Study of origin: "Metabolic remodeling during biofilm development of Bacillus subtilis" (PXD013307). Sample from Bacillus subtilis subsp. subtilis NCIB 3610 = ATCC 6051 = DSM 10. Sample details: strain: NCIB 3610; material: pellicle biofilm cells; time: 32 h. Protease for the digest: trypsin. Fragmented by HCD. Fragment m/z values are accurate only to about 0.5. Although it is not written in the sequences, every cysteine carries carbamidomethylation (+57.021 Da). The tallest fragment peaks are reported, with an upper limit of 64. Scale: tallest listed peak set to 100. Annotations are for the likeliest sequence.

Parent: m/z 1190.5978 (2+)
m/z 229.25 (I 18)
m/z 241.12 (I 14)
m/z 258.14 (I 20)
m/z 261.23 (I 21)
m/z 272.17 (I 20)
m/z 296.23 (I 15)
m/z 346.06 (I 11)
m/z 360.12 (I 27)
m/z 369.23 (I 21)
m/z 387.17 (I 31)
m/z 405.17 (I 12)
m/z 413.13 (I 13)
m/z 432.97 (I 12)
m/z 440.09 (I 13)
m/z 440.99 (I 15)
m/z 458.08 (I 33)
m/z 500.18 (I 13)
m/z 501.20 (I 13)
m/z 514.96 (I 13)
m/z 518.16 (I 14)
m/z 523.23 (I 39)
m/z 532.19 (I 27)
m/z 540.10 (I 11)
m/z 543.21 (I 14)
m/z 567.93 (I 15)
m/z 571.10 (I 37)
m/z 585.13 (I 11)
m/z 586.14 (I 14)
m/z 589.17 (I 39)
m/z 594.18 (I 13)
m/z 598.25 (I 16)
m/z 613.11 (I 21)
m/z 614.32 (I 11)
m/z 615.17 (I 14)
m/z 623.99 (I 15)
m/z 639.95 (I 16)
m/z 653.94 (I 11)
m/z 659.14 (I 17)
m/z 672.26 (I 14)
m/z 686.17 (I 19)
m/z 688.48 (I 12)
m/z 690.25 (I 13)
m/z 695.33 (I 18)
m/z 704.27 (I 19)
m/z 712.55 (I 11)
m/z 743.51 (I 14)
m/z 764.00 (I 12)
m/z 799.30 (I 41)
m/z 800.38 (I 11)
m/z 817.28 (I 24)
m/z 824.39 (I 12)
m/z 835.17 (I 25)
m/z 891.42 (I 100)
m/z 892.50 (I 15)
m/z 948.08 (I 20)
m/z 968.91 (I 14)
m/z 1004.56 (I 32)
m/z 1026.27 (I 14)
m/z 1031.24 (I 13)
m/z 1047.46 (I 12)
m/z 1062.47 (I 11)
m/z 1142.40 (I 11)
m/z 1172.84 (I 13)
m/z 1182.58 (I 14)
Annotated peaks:
261.23	y2 +NK
360.12	y3 +V
523.23	y4 +Y
594.18	y5 +A
695.33	y6 +T
891.42	y8 +PV
1004.56	y9 +I
272.17	b3 +SAI
387.17	b4 +D
518.16	b5 +M
589.17	b6 +A
704.27	b7 +D
817.28	b8 +L
369.23	b4-H2O
500.18	b5-H2O
571.10	b6-H2O
686.17	b7-H2O
799.30	b8-H2O
800.38	b8-H2O iso1
892.50	y8 iso1
Sequence: SAIDMADLITESEIPVTAYVNK
Conf.: almost certain, 99%
Not ruled out: none
Mods: none | Chemical formula: C104H170N24O37S | Error: -2.9 ppm | Backbone bonds with an ion: 13 of 21 | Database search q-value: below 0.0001 | Protein match: Membrane protein NfeD1b (nfeD1, P54465) | Protein positions: 78-99